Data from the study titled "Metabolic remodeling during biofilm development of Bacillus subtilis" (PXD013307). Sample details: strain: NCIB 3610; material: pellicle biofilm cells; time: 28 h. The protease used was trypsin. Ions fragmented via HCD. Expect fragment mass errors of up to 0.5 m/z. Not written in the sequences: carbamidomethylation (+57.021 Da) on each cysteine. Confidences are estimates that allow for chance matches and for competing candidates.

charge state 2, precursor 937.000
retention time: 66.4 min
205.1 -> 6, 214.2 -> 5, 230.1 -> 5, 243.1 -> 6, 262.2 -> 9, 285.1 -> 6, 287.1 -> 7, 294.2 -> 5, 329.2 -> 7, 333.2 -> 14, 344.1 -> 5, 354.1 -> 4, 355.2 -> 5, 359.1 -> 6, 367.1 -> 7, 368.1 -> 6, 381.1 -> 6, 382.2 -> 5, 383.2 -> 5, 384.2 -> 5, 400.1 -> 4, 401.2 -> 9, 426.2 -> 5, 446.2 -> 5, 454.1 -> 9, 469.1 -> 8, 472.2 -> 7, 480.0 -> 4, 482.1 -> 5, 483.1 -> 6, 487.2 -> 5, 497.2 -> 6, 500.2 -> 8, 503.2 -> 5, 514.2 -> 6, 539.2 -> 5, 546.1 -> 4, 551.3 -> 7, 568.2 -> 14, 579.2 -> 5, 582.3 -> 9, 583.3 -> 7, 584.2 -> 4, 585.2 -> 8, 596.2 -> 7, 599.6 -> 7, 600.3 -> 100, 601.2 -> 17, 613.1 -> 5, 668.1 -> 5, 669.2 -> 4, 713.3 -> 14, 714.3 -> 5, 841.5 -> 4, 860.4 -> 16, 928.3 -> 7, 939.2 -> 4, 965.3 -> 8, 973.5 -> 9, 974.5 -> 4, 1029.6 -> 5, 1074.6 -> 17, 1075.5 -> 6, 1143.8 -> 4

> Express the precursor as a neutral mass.
Using (m/z − 1.00728) × 2, the mass is 1871.985 Da.

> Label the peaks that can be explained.
y_3 at 333.2, y_4 at 446.2, y_5 at 503.2, y_6 at 600.3, y_7 at 713.3, y_8 at 860.4, y_9 at 973.5, y_10 at 1074.6, b_2 at 214.2, b_3 at 329.2, b_5 at 500.2, y_6-18 at 582.3, b_4-17 at 426.2, b_5-18 at 482.1, b_5-17 at 483.1, b_6-17 at 596.2, a_5 at 472.2, a_6 at 585.2, y_6 iso1 at 601.2, y_7 iso1 at 714.3, y_9 iso1 at 974.5, y_10 iso1 at 1075.5

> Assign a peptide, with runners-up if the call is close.
VNDNGIWTLFIPGIGEK
Probability: 99%

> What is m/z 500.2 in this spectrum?
m/z 500.2, ion b_5, the first 5 residues (VNDNG), charge 1+.

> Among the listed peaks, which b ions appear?
b2, b3 and b5.